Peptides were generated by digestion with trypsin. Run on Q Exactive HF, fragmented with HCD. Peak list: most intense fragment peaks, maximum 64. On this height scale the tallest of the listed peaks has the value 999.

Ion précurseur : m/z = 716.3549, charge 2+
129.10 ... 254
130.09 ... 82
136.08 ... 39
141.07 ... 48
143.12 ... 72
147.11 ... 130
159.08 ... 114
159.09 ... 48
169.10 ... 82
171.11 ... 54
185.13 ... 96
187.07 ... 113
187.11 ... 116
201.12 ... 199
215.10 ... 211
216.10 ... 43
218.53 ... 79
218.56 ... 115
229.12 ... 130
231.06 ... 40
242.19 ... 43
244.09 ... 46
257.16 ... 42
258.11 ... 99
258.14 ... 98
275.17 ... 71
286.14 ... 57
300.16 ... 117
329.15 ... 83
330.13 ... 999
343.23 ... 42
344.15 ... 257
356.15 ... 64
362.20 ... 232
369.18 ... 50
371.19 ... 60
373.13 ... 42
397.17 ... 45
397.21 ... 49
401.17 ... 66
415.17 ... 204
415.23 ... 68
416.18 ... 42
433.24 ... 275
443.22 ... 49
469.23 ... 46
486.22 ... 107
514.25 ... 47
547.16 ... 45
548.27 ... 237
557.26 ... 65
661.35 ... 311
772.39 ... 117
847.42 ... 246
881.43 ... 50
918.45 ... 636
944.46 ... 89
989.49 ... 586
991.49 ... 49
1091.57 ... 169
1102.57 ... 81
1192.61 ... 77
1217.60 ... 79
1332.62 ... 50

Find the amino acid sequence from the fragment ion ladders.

The neutral mass is 1430.695 Da for the 2+ precursor at m/z 716.3549.

Reading from the C-terminal end, the y series starts at water plus a proton (19.018):
y1 147.11: +128.09 = K
y2 275.17: +128.06 = Q
y3 362.20: +87.03 = S
y4 433.24: +71.04 = A
y5 548.27: +115.03 = D
y6 661.35: +113.08 = L/I
y7 847.42: +186.07 = E(+57.02)
y8 918.45: +71.03 = A
y9 989.49: +71.04 = A
y10 1102.57: +113.08 = L/I
y11 1217.60: +115.03 = D
y12 1332.62: +115.02 = D
Step from the final y ion to the whole peptide (MH+): 99.08 = V

Here is the b series, read from the N-terminus and starting from a proton (1.007):
b2 215.10: +214.09 = a gap (could be D + V, in either order)
b3 330.13: +115.03 = D
b4 443.22: +113.09 = L/I
b5 514.25: +71.03 = A

Peptide: VDDLAAE[+57.0215]LDASQK | calculated mass: 1430.689 Da. These steps cannot tell L from I.

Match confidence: probable
Fragment assignments: 147.11 -> y1, 275.17 -> y2, 362.20 -> y3, 433.24 -> y4, 548.27 -> y5, 661.35 -> y6, 847.42 -> y7, 918.45 -> y8, 989.49 -> y9, 1102.57 -> y10, 1217.60 -> y11, 1332.62 -> y12, 215.10 -> b2, 330.13 -> b3, 443.22 -> b4, 514.25 -> b5, 129.10 -> y1-H2O, 130.09 -> y1-NH3, 257.16 -> y2-H2O, 258.14 -> y2-NH3, 415.23 -> y4-H2O, 187.11 -> a2, 141.07 -> AS-H2O internal, 159.08 -> AS internal, 185.13 -> LA internal, 187.07 -> DA internal, 201.12 -> DL-CO internal, 216.10 -> SQ internal, 229.12 -> DL internal, 231.06 -> DD internal, 258.11 -> AE[+57.0215] internal, 300.16 -> E[+57.0215]L internal, 329.15 -> AAE[+57.0215] internal, 344.15 -> DDL internal, 371.19 -> AE[+57.0215]L internal